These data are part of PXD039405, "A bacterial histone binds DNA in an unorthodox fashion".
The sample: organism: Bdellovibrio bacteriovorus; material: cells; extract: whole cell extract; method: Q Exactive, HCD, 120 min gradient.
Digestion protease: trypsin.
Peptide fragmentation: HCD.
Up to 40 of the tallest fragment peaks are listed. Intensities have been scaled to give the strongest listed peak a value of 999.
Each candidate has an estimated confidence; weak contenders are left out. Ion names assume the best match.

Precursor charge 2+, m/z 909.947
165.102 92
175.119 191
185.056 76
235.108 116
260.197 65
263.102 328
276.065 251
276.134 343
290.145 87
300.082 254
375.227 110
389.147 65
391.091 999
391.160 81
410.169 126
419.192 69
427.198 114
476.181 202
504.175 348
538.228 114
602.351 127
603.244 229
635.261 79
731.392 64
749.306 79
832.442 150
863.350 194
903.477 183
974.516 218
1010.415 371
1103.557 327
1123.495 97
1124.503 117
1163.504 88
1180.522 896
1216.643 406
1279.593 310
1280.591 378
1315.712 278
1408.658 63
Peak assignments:
260.197: y2
375.227: y3
602.351: y5
731.392: y6
832.442: y7
903.477: y8
974.516: y9
1103.557: y10
1216.643: y11
1315.712: y12
276.065: b2
391.091: b3
504.175: b4
603.244: b5
476.181: a4
389.147: C(cam)DI internal
Candidates: {"DC(cam)DIVIEAATENIDLK": "very high, 99%"}
Modifications: carbamidomethylation on C2
Formula: C76H127N19O30S
Bonds covered: 12 of 15
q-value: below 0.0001
Stretches of unproven order: D1-C2, N12-I13, L15-K16
Probable co-eluting peptide: FDFQVGLFNNSEEDR (2+), giving y1 175.119, b2 263.102, y2 290.145, b3 410.169, b4 538.228, y5 635.261, y6 749.306, y7 863.350, y8 1010.415, y9 1123.495, y10 1180.522, y11 1279.593